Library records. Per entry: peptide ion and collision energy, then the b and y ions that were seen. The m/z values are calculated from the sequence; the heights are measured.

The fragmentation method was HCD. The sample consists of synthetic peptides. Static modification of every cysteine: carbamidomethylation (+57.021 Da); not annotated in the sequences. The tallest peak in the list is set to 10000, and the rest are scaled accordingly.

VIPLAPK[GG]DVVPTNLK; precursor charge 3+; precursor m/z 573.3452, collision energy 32
147.113[400] <y1>; 213.160[1600] <b2>; 260.197[300] <y2>; 286.674[1200] <y5 2+>; 336.208[200] <y6 2+>; 374.240[500] <y3>;
475.287[500] <y4>; 564.325[300] <y9 2+>; 572.340[10000] <y5>; 612.851[6602] <y10 2+>; 648.370[2100] <y11 2+>; 671.409[1899] <y6>;
704.912[100] <y12 2+>; 753.438[2100] <y13 2+>; 770.477[500] <y7>; 885.504[900] <y8>; 1127.642[200] <y9>; 1224.695[1801] <y10>;
1295.732[500] <y11>

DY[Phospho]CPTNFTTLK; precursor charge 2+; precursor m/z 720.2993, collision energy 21
147.113[800] <y1>; 260.197[400] <y2>; 359.064[4199] <b2>; 361.245[700] <y3>; 462.292[1000] <y4>; 519.095[6699] <b3>;
541.271[2900] <y9 2+>; 609.361[1000] <y5>; 717.195[500] <b5>; 723.404[1200] <y6>; 824.451[500] <y7>; 831.238[400] <b6>;
921.504[10000] <y8>; 978.306[700] <b7>; 1079.354[200] <b8>; 1081.535[3401] <y9>; 1293.486[400] <b10>

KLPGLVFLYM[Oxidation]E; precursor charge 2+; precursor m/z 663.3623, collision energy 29
148.060[1400] <y1>; 242.186[2900] <b2>; 295.096[10000] <y2>; 339.239[600] <b3>; 378.244[400] <b7 2+>; 396.261[100] <b4>;
434.786[1000] <b8 2+>; 458.159[4099] <y3>; 509.345[1000] <b5>; 516.318[700] <b9 2+>; 571.243[1200] <y4>; 589.836[400] <b10 2+>;
608.413[1400] <b6>; 718.312[1200] <y5>; 755.481[1200] <b7>; 817.380[400] <y6>; 868.565[2500] <b8>; 1031.629[2500] <b9>;
1084.538[2000] <y9>; 1178.664[300] <b10>

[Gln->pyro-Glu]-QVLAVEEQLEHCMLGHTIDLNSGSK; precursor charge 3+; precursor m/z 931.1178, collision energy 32
147.113[300] <y1>; 211.108[100] <b2>; 234.145[400] <y2>; 291.166[600] <y3>; 324.192[10000] <b3>; 378.198[1200] <y4>;
395.229[7998] <b4>; 492.241[1100] <y5>; 494.297[1700] <b5>; 536.275[500] <y10 2+>; 564.786[300] <y11 2+>; 605.325[2000] <y6>;
621.328[200] <y12 2+>; 623.340[400] <b6>; 720.352[1400] <y7>; 752.383[200] <b7>; 766.863[400] <y14 2+>; 833.436[1100] <y8>;
835.393[1400] <y15 2+>; 899.914[800] <y16 2+>; 929.435[100] <b16 2+>; 934.484[1801] <y9>; 956.456[1000] <y17 2+>; 993.525[100] <b9>;
1020.485[600] <y18 2+>; 1071.543[600] <y10>; 1085.007[1300] <y19 2+>; 1094.014[100] <b19 2+>; 1128.564[1200] <y11>; 1149.528[2600] <y20 2+>;
1199.062[1300] <y21 2+>; 1234.581[500] <y22 2+>; 1241.648[400] <y12>; 1259.627[100] <b11>; 1372.689[300] <y13>; 1419.657[200] <b12>;
1532.720[400] <y14>; 1550.698[100] <b13>; 1663.782[100] <b14>; 1669.778[300] <y15>; 1720.803[200] <b15>

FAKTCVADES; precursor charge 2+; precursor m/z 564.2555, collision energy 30
106.050[5000] <y1>; 219.113[5000] <b2>; 235.092[3333] <y2>; 304.647[926] <b5 2+>; 347.208[1482] <b3>; 350.119[1852] <y3>;
354.181[1852] <b6 2+>; 389.699[1296] <b7 2+>; 421.157[1111] <y4>; 447.213[7964] <b8 2+>; 448.255[2037] <b4>; 511.734[926] <b9 2+>;
520.225[370] <y5>; 608.286[3147] <b5>; 707.354[6851] <b6>; 778.392[5557] <b7>; 781.303[185] <y7>; 893.419[10000] <b8>;
909.398[3518] <y8>; 980.435[1482] <y9>; 1022.461[1296] <b9>